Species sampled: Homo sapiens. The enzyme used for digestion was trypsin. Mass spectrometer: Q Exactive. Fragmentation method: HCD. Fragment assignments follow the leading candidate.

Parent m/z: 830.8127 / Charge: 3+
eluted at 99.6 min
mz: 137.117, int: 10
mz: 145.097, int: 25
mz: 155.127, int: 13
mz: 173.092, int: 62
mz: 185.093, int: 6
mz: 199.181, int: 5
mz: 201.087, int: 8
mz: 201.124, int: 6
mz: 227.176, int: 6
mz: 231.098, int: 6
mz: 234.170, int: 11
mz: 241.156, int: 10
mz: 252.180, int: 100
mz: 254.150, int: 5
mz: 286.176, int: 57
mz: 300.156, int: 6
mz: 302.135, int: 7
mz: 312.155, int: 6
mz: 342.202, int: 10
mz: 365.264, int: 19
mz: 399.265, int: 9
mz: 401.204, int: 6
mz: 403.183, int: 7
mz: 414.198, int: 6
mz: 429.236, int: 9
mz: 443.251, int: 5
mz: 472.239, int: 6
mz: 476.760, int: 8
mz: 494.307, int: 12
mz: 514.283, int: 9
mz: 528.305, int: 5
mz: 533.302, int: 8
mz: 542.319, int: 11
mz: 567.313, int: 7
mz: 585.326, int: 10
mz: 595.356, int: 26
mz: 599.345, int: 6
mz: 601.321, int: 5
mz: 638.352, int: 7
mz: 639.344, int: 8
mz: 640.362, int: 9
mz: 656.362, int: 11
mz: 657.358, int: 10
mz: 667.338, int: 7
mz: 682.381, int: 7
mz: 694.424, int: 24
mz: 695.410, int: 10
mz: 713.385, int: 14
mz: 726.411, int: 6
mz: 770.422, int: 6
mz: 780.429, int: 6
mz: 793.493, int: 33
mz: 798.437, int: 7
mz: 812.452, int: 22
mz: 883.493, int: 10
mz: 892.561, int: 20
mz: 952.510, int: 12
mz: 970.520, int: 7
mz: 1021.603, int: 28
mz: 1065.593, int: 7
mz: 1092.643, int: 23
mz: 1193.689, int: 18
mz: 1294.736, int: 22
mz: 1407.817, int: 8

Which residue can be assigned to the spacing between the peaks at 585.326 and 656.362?
A gap of 71.036 fits alanine (A), residue mass 71.037.

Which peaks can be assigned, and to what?
y1-H2O 137.12
a2 145.10
y1 155.13
b2 173.09
int LL-CO 199.18
int AE 201.09
int SL 201.12
int LL 227.18
int TE 231.10
y2-H2O 234.17
y2 252.18
b3 286.18
int LDA 300.16
int TAE 302.14
int LLD 342.20
y3 365.26
b4 399.27
int TAEV 401.20
int TTAE 403.18
int VVTE 429.24
int VTEI 443.25
y4 494.31
b5 514.28
b6-H2O 567.31
b6 585.33
y5 595.36
b7-H2O 638.35
b7 656.36
y6 694.42
y13-H2O^2 695.41
b8 713.39
y7 793.49
b9 812.45
b10 883.49
y8 892.56
b11-H2O 952.51
b11 970.52
y9 1021.60
b12-H2O 1065.59
y10 1092.64
y11 1193.69
y12 1294.74
y13 1407.82

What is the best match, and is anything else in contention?
TALLDAAGVASLLTTAEVVVTEIPK(+8.01), very high

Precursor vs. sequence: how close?
+3.2 ppm, based on a calculated m/z of 830.8101.

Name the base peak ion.
The peak at m/z 252.180 comes from y2, that is, the last 2 residues (PK), charge 1+.